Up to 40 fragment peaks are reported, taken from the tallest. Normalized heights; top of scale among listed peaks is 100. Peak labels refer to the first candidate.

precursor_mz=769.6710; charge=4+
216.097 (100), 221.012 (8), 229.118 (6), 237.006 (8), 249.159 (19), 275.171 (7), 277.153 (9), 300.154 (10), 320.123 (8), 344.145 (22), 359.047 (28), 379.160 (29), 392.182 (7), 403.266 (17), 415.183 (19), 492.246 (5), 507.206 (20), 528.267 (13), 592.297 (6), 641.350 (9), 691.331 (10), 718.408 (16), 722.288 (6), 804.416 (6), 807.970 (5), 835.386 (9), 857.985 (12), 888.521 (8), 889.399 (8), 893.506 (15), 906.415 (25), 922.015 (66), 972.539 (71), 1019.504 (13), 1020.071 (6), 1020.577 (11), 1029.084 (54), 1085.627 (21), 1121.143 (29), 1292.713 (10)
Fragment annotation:
- 275.171: y3
- 403.266: y4
- 718.408: y7
- 888.521: y9
- 857.985: y16 2+
- 893.506: y17 2+
- 922.015: y18 2+
- 972.539: y19 2+
- 1029.084: y20 2+
- 1085.627: y21 2+
- 1121.143: y22 2+
- 1292.713: y25 2+
- 216.097: b2
- 379.160: b3
- 492.246: b4
- 835.386: b7
- 906.415: b8
- 1019.504: b9
- 1020.071: y20-H2O 2+
- 1020.577: y20-NH3 2+
- 889.399: b8-NH3
- 229.118: int LD
- 249.159: int YL-CO
- 277.153: int YL
- 300.154: int DIA
- 344.145: int LDD
- 392.182: int YLD
- 415.183: int DDIA
- 507.206: int YLDD
Shortlist:
1. SQYLDDIAILTGATVIREEVGLSLDKAGK | 99%
Theoretical neutral mass: 3074.6499 Da | Matched intensity: 86% | Backbone bonds with an ion: 14 of 28 | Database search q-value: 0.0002 | Measured neutral mass: 3074.655 Da | Residues whose order the peaks leave open: S1-Q2, D5-I7, T14-V20, G21-L22, S23-D25, A27-K29

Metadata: The origin of the sample is Arabidopsis thaliana. Digestion was done with trypsin. Instrument = Q Exactive.